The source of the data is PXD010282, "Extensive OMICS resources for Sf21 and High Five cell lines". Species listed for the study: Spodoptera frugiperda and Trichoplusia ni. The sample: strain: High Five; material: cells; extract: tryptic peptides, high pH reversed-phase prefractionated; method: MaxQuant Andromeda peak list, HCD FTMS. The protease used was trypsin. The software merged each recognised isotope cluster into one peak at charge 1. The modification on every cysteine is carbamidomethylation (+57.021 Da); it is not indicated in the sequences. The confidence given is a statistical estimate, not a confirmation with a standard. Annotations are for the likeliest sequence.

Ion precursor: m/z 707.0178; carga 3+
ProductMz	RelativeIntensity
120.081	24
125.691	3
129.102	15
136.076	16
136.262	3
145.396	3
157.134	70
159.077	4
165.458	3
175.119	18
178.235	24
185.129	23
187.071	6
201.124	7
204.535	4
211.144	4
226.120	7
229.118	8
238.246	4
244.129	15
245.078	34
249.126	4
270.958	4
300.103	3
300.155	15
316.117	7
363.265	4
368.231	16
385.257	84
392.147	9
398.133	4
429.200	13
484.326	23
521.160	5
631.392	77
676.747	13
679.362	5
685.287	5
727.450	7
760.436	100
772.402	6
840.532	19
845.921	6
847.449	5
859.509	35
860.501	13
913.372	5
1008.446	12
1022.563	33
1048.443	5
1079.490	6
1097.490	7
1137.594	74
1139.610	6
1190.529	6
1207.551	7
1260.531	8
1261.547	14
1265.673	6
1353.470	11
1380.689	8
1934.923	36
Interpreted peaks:
175.119 → y1 +R
385.257 → y3 +PL
484.326 → y4 +V
631.392 → y5 +F
760.436 → y6 +E
859.509 → y7 +V
1022.563 → y8 +Y
1137.594 → y9 +N[+0.9840]
1265.673 → y10 +K
1380.689 → y11 +D
772.402 → y12++ +Y
845.921 → y13++ +F
1934.923 → y15 +DE
185.129 → b2 +AL
300.155 → b3 +D
429.200 → b4 +E
1097.490 → b9
1260.531 → b10 +Y
368.231 → y3-NH3
157.134 → a2
201.124 → int. LD-CO
211.144 → int. PL
229.118 → int. LD
244.129 → int. DK
245.078 → int. DE
392.147 → int. DEF
120.081 → F immonium
136.076 → Y immonium
Sequence: ALDEFYDKN[+0.9840]YVEFVPLR (very strong)
Formula: C100H143N21O30 | Precursor mass error: +0.3 ppm | Cleavages seen: 14 of 16 | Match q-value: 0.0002 | Protein: H(+)-transporting two-sector ATPase (LOC113496116, A0A7E5VRS4) | Organism: Trichoplusia ni | Precursor neutral mass: 2118.032 Da | Stretches of unproven order: A1-L2, P15-L16